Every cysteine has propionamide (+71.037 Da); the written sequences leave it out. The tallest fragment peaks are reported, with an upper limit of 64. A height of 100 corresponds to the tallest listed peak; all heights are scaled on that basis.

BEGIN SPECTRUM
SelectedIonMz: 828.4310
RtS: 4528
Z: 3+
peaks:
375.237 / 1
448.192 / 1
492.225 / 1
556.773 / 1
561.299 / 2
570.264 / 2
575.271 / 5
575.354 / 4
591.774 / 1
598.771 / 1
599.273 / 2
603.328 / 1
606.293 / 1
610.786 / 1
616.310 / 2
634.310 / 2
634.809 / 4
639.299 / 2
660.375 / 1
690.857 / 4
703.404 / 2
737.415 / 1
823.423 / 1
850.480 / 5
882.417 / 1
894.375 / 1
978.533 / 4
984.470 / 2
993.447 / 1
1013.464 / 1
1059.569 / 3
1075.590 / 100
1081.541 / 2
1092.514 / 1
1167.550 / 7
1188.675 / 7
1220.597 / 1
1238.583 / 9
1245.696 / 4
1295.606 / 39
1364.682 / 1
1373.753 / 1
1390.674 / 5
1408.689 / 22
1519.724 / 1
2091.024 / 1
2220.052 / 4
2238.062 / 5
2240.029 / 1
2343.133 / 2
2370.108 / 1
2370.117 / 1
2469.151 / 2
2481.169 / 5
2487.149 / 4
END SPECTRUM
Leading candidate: EGPM(+15.99)IHSGSVVGAGLPQFQSISLR - probable
Modified residues: oxidation on M4
Molecular formula: C108H175N31O34S
Share of listed intensity explained: 78%
Cleavages seen: 10 of 23
Species: Homo sapiens
Stretches of unproven order: E1-V11, S20-I21, S22-R24
Annotated peaks:
m/z 1075.59: y9
m/z 1295.61: b14
m/z 1408.69: b15
m/z 1238.58: b13
m/z 1188.68: y10
m/z 1167.55: b12
m/z 850.48: y7
m/z 1390.67: b15-H2O
m/z 575.27: b12-H2O^2
m/z 575.35: y5
m/z 978.53: y8
m/z 1245.70: y11
m/z 639.30: b14-H2O^2
m/z 703.40: y6
m/z 375.24: y3
m/z 610.79: b13-H2O^2
m/z 894.38: b9-H2O
m/z 1373.75: y13
m/z 882.42: b18-NH3^2
m/z 2091.02: b21-H2O
m/z 1092.51: b11-H2O
m/z 993.45: b10-H2O

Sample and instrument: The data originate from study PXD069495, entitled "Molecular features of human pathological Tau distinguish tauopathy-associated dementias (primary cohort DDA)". The sample comes from Homo sapiens. Cortex homogenised, sarkosyl-insoluble fraction isolated by ultracentrifugation, FASP trypsin digestion with acrylamide alkylation, C18 desalting; nanoElute C18 90 min gradient on timsTOF Pro in DDA-PASEF mode. The proteins had been digested by trypsin. The measurements were made on timsTOF Pro.